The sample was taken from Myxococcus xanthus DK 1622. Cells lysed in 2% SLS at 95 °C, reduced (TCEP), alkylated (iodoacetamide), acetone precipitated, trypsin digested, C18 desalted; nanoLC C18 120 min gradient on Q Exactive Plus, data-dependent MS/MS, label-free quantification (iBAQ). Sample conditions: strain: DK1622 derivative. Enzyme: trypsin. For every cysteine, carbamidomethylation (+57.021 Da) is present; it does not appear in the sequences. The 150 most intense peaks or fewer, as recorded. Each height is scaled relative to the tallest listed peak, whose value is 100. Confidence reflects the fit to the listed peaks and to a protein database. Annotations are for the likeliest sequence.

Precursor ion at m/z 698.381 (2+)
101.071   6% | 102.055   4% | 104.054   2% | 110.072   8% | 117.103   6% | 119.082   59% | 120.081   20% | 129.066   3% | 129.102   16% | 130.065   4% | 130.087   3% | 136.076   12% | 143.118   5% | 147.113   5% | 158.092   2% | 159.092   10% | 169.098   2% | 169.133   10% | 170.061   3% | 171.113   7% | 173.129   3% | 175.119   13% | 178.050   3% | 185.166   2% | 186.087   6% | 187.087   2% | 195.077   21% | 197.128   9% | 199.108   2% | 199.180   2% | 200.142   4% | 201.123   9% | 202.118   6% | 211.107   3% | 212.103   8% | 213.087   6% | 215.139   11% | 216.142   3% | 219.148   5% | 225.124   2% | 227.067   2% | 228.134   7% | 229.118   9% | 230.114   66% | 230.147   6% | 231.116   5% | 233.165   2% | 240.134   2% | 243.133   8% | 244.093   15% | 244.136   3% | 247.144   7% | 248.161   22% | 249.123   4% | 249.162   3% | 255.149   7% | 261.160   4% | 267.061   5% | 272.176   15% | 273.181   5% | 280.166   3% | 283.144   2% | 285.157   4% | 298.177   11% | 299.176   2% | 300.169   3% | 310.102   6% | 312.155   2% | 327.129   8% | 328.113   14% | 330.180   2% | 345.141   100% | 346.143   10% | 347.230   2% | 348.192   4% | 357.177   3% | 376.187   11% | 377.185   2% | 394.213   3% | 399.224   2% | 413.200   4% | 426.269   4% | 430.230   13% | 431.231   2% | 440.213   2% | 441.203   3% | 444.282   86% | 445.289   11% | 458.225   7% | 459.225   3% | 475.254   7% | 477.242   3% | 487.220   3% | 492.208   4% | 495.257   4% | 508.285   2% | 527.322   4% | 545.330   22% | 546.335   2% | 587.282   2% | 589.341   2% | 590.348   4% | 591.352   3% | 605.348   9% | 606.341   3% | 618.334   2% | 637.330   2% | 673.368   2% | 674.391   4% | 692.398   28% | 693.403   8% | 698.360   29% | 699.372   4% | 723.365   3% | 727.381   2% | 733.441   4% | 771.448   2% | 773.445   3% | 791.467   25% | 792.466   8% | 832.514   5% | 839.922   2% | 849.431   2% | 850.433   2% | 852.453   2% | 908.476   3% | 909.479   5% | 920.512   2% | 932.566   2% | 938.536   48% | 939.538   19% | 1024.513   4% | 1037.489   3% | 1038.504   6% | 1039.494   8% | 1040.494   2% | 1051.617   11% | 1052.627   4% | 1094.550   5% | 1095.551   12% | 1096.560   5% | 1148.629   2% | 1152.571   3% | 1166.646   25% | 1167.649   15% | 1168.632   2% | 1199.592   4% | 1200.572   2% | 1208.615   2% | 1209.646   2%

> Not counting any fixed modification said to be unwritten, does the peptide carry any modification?
None.

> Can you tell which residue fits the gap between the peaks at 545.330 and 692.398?
A difference of 147.068 is observed; it matches phenylalanine (F), residue mass 147.068.

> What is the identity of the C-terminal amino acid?
K = lysine.

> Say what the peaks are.
147.113 = y1 +K | 248.161 = y2 +T | 347.230 = y3 +V | 444.282 = y4 +P | 545.330 = y5 +T | 692.398 = y6 +F | 791.467 = y7 +V | 938.536 = y8 +F | 1051.617 = y9 +I | 1166.646 = y10 +D | 230.114 = b2 +TQ | 345.141 = b3 +D | 458.225 = b4 +I | 129.102 = y1-18 | 130.087 = y1-17 | 426.269 = y4-18 | 527.322 = y5-18 | 674.391 = y6-18 | 1148.629 = y10-18 | 212.103 = b2-18 | 213.087 = b2-17 | 327.129 = b3-18 | 328.113 = b3-17 | 440.213 = b4-18 | 441.203 = b4-17 | 587.282 = b5-18 | 202.118 = a2 | 430.230 = a4 | 169.133 = int PV-28 | 171.113 = int TP-28 | 173.129 = int VT-28 | 197.128 = int PV | 199.108 = int TP | 201.123 = int VT | 219.148 = int FV-28 | 229.118 = int DI | 233.165 = int IF-28 | 244.093 = int QD | 247.144 = int FV | 249.123 = int FT | 261.160 = int IF | 280.166 = int TPV-18 | 298.177 = int TPV | 330.180 = int VFT-18 | 348.192 = int VFT | 357.177 = int QDI | 376.187 = int DIF | 394.213 = int FVF | 399.224 = int TPVT | 475.254 = int DIFV | 495.257 = int FVFT | 101.071 = imm(Q) | 120.081 = imm(F) | 231.116 = b2 13C | 249.162 = y2 13C | 346.143 = b3 13C | 431.231 = a4 13C | 445.289 = y4 13C | 459.225 = b4 13C | 546.335 = y5 13C | 693.403 = y6 13C | 792.466 = y7 13C | 939.538 = y8 13C | 1052.627 = y9 13C | 1167.649 = y10 13C

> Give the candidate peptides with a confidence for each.
TQDIFVFTPVTK (prob. 99%)

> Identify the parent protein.
Type II/IV secretion system ATPase, TadA family (MXAN_0759, Q1DE98), residues 363 to 374.

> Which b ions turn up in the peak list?
b2, b3 and b4.

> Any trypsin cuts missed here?
No.